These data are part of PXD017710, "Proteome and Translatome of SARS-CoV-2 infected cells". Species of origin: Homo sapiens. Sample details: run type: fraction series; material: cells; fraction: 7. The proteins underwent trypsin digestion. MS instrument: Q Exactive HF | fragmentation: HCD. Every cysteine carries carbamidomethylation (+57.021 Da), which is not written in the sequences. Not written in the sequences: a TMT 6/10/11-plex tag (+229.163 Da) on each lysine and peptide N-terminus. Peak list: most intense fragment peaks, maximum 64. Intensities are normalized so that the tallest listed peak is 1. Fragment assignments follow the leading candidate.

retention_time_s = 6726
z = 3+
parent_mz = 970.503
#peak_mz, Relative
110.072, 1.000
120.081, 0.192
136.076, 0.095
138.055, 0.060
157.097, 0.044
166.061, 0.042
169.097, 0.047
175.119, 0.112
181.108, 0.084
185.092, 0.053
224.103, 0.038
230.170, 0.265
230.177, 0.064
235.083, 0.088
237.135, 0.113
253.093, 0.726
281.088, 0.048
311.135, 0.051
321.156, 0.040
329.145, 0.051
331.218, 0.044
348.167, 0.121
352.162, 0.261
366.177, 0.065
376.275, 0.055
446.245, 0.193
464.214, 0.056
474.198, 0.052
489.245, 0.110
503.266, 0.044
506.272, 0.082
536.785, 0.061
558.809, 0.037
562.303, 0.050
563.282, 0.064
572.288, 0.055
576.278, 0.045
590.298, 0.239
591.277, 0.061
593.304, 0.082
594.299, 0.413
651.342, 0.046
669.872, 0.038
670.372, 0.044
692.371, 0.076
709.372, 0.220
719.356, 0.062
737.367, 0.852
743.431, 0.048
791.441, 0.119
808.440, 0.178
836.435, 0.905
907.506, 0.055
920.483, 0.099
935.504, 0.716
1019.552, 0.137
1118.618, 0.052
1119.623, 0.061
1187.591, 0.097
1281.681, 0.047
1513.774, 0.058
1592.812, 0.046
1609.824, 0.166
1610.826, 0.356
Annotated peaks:
175.119	y1 +R
506.272	y4 +PAY
593.304	y5 +S
692.371	y6 +V
791.441	y7 +V
920.483	y8 +E
1019.552	y9 +V
1118.618	y10 +V
1281.681	y11 +Y
1609.824	y15
331.218	b1 +T
446.245	b2 +D
503.266	b3 +G
590.298	b4 +S
737.367	b5 +F
836.435	b6 +V
935.504	b7 +V
536.785	b8^2 +H
1187.591	b9 +D
594.299	b9^2
321.156	y2-17
489.245	y4-17
576.278	y5-17
572.288	b4-18
719.356	b5-18
562.303	a4
709.372	a5
808.440	a6
907.506	a7
157.097	internal-PS-28
169.097	internal-PA
185.092	internal-PS
237.135	internal-VH
253.093	internal-HD
329.145	internal-PSGS
352.162	internal-VHD
366.177	internal-HDI
591.277	internal-PSGSYV
110.072	Imm-H
120.081	Imm-F
136.076	Imm-Y
230.170	whole tag
1119.623	y10 isotope
Rank 1: TDGSFVVHDIPSGSYVVEVVSPAYR
Assignment confidence: 0.99
Molecular formula: C129[13C]4H202N31[15N]O41 | Bond coverage: 19 of 24 | From protein: Endoplasmic reticulum membrane protein complex subunit 7 (EMC7, Q9NPA0) | Protein's organism: Homo sapiens | Measured neutral mass: 2908.487 Da